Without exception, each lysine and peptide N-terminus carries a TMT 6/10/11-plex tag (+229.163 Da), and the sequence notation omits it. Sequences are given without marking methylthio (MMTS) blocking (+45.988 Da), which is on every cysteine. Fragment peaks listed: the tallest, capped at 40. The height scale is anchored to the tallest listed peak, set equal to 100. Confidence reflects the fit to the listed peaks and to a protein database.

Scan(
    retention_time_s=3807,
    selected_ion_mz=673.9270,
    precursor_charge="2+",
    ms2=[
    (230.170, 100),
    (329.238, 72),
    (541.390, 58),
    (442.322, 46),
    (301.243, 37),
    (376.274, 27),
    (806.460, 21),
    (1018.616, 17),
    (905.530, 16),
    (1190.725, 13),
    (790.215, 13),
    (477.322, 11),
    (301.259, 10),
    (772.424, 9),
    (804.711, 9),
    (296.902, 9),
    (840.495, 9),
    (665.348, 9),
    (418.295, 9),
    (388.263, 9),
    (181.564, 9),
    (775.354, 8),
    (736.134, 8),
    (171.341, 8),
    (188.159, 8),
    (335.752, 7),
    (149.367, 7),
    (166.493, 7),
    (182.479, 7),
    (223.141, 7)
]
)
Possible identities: {"VIVMPTTK": "confident"}
Modified residues: only the fixed ones | Theoretical neutral mass: 1345.8409 Da | Precursor mass error: -1.1 ppm | Matched intensity: 70% | Cleavages seen: 5 of 7 | Protein's organism: Oryctolagus cuniculus | Residues the ladder does not order: M4-T6
Peak annotations: {"y_1": 376.274, "y_2": 477.322, "y_5": 806.460, "y_6": 905.530, "y_7": 1018.616, "b_1": 329.238, "b_2": 442.322, "b_3": 541.390, "a_1": 301.243, "cleaved tag": 230.170}

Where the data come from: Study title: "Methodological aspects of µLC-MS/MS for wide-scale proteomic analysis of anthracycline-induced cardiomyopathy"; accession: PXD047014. The sample derives from Oryctolagus cuniculus. The sample: strain: New Zealand White; material: left ventricular myocardium; tmt channels: daunorubicin-treated and saline control, 3 animals each. Digestion enzyme: trypsin. For these measurements the instrument was Q Exactive and fragmentation was done by HCD.